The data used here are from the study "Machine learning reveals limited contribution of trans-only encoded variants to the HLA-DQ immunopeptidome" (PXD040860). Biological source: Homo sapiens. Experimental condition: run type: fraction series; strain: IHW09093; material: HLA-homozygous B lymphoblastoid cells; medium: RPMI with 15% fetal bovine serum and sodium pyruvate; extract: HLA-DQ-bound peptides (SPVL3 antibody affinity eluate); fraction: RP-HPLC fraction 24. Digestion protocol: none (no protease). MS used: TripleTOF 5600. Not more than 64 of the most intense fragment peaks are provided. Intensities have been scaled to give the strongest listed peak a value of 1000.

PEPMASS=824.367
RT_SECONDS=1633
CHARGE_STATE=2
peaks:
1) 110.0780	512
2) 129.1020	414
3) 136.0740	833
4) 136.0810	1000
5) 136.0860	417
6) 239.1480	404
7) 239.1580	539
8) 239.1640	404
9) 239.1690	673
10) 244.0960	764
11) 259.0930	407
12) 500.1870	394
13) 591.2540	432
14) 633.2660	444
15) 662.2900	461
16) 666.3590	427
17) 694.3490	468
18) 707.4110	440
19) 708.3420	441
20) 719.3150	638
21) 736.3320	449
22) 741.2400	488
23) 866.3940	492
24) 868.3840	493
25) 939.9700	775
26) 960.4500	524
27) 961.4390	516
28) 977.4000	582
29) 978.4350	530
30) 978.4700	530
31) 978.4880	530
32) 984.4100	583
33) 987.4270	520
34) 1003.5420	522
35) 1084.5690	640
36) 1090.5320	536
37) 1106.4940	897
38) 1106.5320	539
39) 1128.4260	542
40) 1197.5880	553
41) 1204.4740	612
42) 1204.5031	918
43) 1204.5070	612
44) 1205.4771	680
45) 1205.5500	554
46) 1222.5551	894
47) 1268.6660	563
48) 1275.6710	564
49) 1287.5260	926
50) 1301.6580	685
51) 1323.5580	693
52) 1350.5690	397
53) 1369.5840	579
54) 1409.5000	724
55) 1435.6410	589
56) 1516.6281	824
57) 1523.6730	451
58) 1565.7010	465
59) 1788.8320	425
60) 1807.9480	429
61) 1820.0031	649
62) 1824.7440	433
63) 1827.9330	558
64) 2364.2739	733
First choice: QDLGQHGLEEDFM(+15.99)L (99%)
Backbone bonds with an ion: 7 of 13
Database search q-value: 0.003
Measured neutral mass: 1646.719 Da
Residues the ladder does not order: Q1-D2, L3-Q5, H6-G7, L8-E9, E10-D11
Assignments:
| m/z | ion |
|---|---|
| 1106.4940 | y9 |
| 244.0960 | b2 |
| 736.3320 | b7 |
| 978.4700 | b9 |
| 1222.5551 | b11 |
| 1369.5840 | b12 |
| 1516.6281 | b13 |
| 662.2900 | b6-NH3 |
| 719.3150 | b7-NH3 |
| 960.4500 | b9-H2O |
| 961.4390 | b9-NH3 |
| 1204.5070 | b11-H2O |
| 708.3420 | a7 |